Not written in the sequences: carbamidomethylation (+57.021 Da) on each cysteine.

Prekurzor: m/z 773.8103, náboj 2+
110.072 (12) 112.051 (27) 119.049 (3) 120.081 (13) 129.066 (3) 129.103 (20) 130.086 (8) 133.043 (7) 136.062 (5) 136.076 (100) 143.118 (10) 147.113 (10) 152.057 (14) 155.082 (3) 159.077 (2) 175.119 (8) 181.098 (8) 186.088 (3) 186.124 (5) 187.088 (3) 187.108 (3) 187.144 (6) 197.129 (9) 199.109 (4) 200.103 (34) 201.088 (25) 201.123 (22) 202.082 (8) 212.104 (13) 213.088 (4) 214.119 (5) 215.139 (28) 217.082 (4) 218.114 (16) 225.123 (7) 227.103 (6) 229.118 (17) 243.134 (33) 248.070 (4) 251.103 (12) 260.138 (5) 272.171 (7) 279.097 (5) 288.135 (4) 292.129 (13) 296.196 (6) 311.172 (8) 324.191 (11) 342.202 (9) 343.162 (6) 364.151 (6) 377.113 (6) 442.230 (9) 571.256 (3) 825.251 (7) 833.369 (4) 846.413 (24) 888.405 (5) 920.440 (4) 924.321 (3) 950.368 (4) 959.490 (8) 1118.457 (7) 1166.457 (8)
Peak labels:
218.114  y2 +QA
243.134  b2 +EL
342.202  b3 +V
950.368  b8
200.103  y2-H2O
201.088  y2-NH3
364.151  y3-NH3
225.123  b2-H2O
324.191  b3-H2O
571.256  b5-H2O
215.139  a2
377.113  int(CTD)
133.043  immonium C(cam)
136.076  immonium Y
Best candidate: ELVSCSNCTDYQA
Reliability: 90%
Molecular formula: C61H95N17O26S2
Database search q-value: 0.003
Source protein: Serine--tRNA ligase, cytoplasmic (Sars1, P26638)
Residues: 391-403
Cleavage: one end was not made by the enzyme
Residues the ladder does not order: E1-L2, S4-C8, T9-Y11, Q12-A13

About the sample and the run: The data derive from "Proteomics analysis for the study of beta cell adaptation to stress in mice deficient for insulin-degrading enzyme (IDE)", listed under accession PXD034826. The origin of the sample is Mus musculus. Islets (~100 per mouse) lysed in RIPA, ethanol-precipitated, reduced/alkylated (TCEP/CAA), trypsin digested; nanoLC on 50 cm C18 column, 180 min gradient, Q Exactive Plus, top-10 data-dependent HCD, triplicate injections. The sample: strain: NOD; material: pancreatic islets. Protein cleavage by trypsin. Where isotope peaks gave a fragment's charge, it was converted to its singly charged m/z.